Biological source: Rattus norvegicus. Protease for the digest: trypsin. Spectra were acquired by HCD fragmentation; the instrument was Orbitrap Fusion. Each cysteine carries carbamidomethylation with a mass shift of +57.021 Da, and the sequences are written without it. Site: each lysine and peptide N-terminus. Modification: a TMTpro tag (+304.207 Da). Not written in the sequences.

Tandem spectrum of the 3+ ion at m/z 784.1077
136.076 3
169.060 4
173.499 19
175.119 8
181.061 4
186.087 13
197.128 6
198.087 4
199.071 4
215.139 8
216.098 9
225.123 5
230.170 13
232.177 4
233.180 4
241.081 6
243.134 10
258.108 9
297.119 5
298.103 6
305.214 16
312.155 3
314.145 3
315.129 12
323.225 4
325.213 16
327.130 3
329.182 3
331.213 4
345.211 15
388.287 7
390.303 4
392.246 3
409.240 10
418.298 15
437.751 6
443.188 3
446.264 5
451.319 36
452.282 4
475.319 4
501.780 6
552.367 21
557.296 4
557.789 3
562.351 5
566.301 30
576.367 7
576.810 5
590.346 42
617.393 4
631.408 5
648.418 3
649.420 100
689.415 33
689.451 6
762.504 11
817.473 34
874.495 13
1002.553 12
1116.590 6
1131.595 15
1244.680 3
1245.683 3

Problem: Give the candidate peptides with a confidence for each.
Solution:
1) IGDVQGQELESQLPTK (99%)

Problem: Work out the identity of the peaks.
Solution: 649.420 y3; 590.346 b3; 451.319 y1; 817.473 b5; 689.415 b4; 552.367 y2; 305.214 whole tag; 325.213 y3(2+); 418.298 b1; 1131.595 b8; 186.087 internal QG; 874.495 b6; 315.129 internal GQE; 1002.553 b7; 762.504 y4; 243.134 internal EL; 258.108 internal QE; 216.098 internal SQ; 215.139 internal EL-CO; 297.119 internal GQE-H2O; 631.408 y3-H2O; 225.123 internal EL-H2O; 562.351 a3; 390.303 a1; 475.319 b2; 198.087 internal SQ-H2O; 443.188 internal QGQE; 314.145 internal QGQ; 1245.683 b9 iso1; 1244.680 b9; 329.182 internal SQL

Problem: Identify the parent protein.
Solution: Deubiquitinating protein VCPIP1 (Vcpip1, Q8CF97), residues 675 to 690.

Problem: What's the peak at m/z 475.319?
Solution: The ion at m/z 475.319 is b2, corresponding to the first 2 residues (IG), charge 1+.

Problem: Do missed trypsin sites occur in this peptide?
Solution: Missed cleavages: none.